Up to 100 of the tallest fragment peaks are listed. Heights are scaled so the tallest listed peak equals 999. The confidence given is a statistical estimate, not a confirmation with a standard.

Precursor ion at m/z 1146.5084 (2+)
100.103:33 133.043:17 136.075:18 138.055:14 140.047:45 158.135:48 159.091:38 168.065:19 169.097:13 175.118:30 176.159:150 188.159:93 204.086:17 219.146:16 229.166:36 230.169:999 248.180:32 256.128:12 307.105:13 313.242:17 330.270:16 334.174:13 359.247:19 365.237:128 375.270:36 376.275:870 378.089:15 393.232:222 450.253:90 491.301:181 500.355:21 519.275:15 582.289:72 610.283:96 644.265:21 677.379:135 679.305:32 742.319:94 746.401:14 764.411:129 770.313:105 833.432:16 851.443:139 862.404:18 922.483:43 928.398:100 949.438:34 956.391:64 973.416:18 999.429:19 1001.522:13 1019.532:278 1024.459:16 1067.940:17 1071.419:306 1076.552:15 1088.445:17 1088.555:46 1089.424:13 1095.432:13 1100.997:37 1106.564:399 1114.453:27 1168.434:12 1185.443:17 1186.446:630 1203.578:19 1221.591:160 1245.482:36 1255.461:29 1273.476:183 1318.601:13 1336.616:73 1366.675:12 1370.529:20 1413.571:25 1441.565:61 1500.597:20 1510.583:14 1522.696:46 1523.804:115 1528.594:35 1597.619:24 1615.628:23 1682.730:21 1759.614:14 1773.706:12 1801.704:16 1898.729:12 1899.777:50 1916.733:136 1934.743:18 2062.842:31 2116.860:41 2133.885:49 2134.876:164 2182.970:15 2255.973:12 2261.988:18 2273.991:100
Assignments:
m/z 230.169: whole tag
m/z 376.275: y1
m/z 1186.446: b7
m/z 1106.564: y8
m/z 1071.419: b6
m/z 1019.532: y7
m/z 393.232: b1
m/z 1273.476: b8
m/z 491.301: y2
m/z 1221.591: y9
m/z 851.443: y5
m/z 1916.733: b14
m/z 677.379: y3
m/z 764.411: y4
m/z 365.237: a1
m/z 770.313: b4
m/z 928.398: a5
m/z 610.283: b3
m/z 742.319: a4
m/z 450.253: b2
m/z 1336.616: y10
m/z 582.289: a3
m/z 956.391: b5
m/z 1441.565: b10
m/z 1899.777: y14
m/z 1088.555: y8-18
m/z 1522.696: y11
m/z 922.483: y6
m/z 159.091: imm(W)
m/z 1245.482: a8
m/z 1528.594: b11
m/z 1255.461: b8-18
m/z 1413.571: a10
m/z 1597.619: b12-18
m/z 1615.628: b12
m/z 1682.730: y12
m/z 644.265: PASSWD internal
m/z 1370.529: b9
m/z 1500.597: a11
m/z 1203.578: y9-18
m/z 359.247: y1-17
m/z 136.075: imm(Y)
m/z 133.043: imm(C(cam))
m/z 1801.704: b13
m/z 833.432: y5-18
m/z 378.089: GC(+57.02)C(+57.02) internal
m/z 1510.583: b11-18
m/z 746.401: y4-18
m/z 1318.601: y10-18
m/z 169.097: PA internal
m/z 1001.522: y7-18
m/z 256.128: SPA internal
m/z 1773.706: a13
m/z 1168.434: b7-18
m/z 1898.729: b14-18
Peptide: (+229.16)-YGC(+57.02)C(+57.02)WDDSPASSWDK(+229.16)
Probability: 99%
Mods: a TMT 6/10/11-plex tag on the N-terminus, carbamidomethylation on C3, carbamidomethylation on C4 and a TMT 6/10/11-plex tag on K15 | Elemental formula: C94[13C]8H144N22[15N]2O32S2 | Calculated monoisotopic mass: 2291.0029 Da | Backbone bonds with an ion: 14 of 14 | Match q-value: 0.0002 | Source protein: Uncharacterized protein (NEMVEDRAFT_v1g246170, A7SMA5) | Organism: Nematostella vectensis | Precursor neutral mass: 2291.002 Da | Order not shown by the fragments: none

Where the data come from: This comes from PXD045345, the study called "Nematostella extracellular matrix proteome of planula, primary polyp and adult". Derived from Nematostella vectensis. Conditions of this sample: material: decellularized mesoglea (extracellular matrix). Enzyme: trypsin. The instrument was Q Exactive.